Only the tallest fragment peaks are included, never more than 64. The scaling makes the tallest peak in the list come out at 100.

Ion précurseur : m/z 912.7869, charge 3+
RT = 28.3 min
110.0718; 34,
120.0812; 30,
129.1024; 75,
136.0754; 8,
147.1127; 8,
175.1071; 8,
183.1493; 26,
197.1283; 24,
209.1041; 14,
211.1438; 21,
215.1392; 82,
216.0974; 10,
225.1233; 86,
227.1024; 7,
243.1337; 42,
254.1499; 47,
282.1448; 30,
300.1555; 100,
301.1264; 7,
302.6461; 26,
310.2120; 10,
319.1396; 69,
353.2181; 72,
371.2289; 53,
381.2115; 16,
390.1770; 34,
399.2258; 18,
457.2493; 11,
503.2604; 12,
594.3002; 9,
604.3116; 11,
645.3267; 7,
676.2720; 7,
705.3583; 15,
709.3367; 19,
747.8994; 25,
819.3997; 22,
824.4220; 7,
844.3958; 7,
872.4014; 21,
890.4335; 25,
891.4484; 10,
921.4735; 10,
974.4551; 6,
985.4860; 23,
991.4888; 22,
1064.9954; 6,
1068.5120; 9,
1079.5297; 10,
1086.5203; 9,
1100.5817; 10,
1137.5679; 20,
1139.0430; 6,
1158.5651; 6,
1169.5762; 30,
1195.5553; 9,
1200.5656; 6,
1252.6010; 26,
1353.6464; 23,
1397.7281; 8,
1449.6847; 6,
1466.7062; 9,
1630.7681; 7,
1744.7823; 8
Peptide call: ELGVPIVM[+15.9949]HDYLTGGFTANTTLAHY
Assignment confidence: 98%
Error: +4.5 ppm; Explained intensity: 72%; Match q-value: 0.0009; Specificity: one end was not made by the enzyme; Residues the ladder does not order: E1-L2, P5-Y11, G15-F16, H24-Y25
Identified fragments: {"imm H": 110.07, "imm F": 120.08, "imm Y": 136.08, "int. PI-CO": 183.15, "int. VP": 197.13, "int. AH": 209.10, "int. PI": 211.14, "a2": 215.14, "int. NT": 216.10, "b2-H2O": 225.12, "b2": 243.13, "int. GVP": 254.15, "b3-H2O": 282.14, "b3": 300.16, "int. VPI": 310.21, "y2": 319.14, "a4": 371.23, "b4-H2O": 381.21, "y3": 390.18, "b4": 399.23, "int. PIVM[+15.9949]": 457.25, "y4": 503.26, "y5": 604.31, "y6": 705.36, "int. PIVM[+15.9949]HD": 709.34, "y7": 819.40, "y8": 890.43, "parent-CH4SO^3": 891.45, "y9-NH3": 974.46, "y9": 991.49, "y21-CH4SO^2": 1137.57, "y21^2": 1169.58, "y11": 1195.56, "y12": 1252.60, "y13": 1353.65, "y14-NH3": 1449.68, "y14": 1466.71}

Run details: Origin (species): Brachypodium distachyon. Experimental condition: material: leaf; health: healthy; extract: co-immunoprecipitation eluate, in-gel trypsin digest. Digestion was done with trypsin. Mass spectrometer Q Exactive HF, fragmentation HCD.